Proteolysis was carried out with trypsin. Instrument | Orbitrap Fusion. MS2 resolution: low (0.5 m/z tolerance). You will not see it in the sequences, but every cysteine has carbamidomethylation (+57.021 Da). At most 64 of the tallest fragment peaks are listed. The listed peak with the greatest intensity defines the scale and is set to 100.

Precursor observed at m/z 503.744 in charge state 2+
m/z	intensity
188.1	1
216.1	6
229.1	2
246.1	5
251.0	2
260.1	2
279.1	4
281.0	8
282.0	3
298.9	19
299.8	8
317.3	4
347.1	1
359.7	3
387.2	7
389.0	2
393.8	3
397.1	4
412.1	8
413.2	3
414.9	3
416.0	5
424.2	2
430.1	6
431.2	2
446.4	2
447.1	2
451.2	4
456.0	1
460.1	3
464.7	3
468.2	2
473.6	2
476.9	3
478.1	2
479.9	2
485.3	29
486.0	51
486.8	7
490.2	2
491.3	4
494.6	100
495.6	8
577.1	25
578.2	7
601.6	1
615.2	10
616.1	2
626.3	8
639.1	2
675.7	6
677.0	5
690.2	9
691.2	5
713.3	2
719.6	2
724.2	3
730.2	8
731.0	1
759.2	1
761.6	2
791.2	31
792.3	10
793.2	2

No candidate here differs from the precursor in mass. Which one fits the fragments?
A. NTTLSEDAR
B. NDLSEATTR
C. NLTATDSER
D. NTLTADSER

A fits best.

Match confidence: 0.99
Fragment assignments:
- 216.1: b2
- 246.1: y2
- 298.9: b3-H2O
- 412.1: b4-H2O
- 413.2: b4-H2O iso1
- 430.1: b4
- 431.2: b4 iso1
- 490.2: y4
- 494.6: precursor-H2O++
- 577.1: y5
- 578.2: y5 iso1
- 690.2: y6
- 691.2: y6 iso1
- 791.2: y7
- 792.3: y7 iso1